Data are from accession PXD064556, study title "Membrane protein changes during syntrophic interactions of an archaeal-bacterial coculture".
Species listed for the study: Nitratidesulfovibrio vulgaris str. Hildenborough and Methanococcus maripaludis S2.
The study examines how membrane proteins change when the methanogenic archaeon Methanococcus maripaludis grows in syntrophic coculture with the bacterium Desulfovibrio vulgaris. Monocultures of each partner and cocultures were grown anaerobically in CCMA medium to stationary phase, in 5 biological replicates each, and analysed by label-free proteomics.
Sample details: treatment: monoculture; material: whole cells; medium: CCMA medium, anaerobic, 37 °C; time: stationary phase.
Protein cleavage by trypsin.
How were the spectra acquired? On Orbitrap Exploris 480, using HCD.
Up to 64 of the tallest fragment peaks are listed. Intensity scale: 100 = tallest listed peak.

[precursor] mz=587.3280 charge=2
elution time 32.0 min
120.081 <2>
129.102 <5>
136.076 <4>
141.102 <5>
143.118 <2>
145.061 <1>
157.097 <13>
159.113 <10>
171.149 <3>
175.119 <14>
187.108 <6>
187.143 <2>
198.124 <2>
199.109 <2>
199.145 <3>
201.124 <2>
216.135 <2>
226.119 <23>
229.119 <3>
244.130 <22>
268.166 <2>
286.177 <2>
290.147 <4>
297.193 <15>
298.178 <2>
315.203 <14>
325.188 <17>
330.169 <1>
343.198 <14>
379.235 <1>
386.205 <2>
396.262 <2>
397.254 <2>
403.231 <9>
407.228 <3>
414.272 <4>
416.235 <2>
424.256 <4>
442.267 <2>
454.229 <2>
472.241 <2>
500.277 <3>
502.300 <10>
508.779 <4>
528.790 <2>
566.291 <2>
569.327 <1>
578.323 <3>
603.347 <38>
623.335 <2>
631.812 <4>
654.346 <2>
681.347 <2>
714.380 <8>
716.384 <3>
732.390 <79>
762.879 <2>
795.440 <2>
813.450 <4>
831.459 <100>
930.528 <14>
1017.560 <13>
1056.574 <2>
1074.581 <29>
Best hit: VGSVVETVIDR (prob. 0.99)
Modified residues: none
Precursor error: +1.1 ppm
Backbone bonds with an ion: 10 of 10
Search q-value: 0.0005
Source protein: Methyl-coenzyme M reductase subunit beta (mcrB, Q6LWZ9)
Protein positions: 264-274
Protein's organism: Methanococcus maripaludis
Precursor neutral mass: 1172.641 Da
Residues the ladder does not order: none
Assignments:
ion	m/z
a2	129.102
internal GS	145.061
b2	157.097
internal SV-28	159.113
internal VV-28	171.149
y1	175.119
internal SV	187.108
internal VV	199.145
internal TV	201.124
a3	216.135
b3-18	226.119
internal VE	229.119
b3	244.130
internal SVV-18	268.166
internal SVV	286.177
y2	290.147
a4	315.203
b4-18	325.188
internal VET	330.169
b4	343.198
y3-17	386.205
y3	403.231
y7-18^2+	407.228
a5	414.272
y7^2+	416.235
b5-18	424.256
b5	442.267
y9-18^2+	500.277
y4	502.300
y10-18^2+	528.790
precursor-18^2+	578.323
y5	603.347
b7-18	654.346
y6-18	714.380
y6	732.390
y7-18	813.450
y7	831.459
y8	930.528
y9	1017.560
y10-18	1056.574
y10	1074.581